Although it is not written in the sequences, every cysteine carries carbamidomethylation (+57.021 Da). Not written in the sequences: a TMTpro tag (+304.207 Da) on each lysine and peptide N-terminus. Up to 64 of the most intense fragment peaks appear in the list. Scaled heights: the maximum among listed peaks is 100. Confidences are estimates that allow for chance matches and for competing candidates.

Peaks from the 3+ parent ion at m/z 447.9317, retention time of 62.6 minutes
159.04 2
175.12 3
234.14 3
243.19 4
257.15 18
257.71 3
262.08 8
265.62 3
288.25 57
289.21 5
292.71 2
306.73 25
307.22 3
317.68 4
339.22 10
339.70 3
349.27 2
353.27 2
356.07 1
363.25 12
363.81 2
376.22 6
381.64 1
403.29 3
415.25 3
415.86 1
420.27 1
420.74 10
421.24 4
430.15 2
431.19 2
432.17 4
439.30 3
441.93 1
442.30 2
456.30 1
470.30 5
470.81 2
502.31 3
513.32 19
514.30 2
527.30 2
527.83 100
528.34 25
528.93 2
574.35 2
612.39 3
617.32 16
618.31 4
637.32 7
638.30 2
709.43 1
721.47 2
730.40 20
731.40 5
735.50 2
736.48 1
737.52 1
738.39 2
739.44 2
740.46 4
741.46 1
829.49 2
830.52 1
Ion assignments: 175.12 (y1); 257.15 (b2^2+); 288.25 (y2); 306.73 (b3^2+); 363.25 (b4^2+); 376.22 (b1); 403.29 (y3); 415.25 (y7^2+); 420.74 (b5^2+); 470.30 (b6^2+); 502.31 (y4); 513.32 (b2); 514.30 (b2 13C); 527.83 (b7^2+); 612.39 (b3); 617.32 (y5); 618.31 (y5 13C); 730.40 (y6); 731.40 (y6 13C); 829.49 (y7); 830.52 (y7 13C)
Call: AHVLDVDLR (firm)
PTMs: only the fixed ones
Elemental formula: C53[13C]7H101N15[15N]2O17
Precursor error: -0.3 ppm
Share of listed intensity explained: 69%

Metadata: Sample: Streptomyces formicae. Proteolytic enzyme: trypsin. Fragmentation was carried out by CID, with Orbitrap Eclipse as the instrument. Fragments were measured at unit resolution, so match them within 0.5 m/z.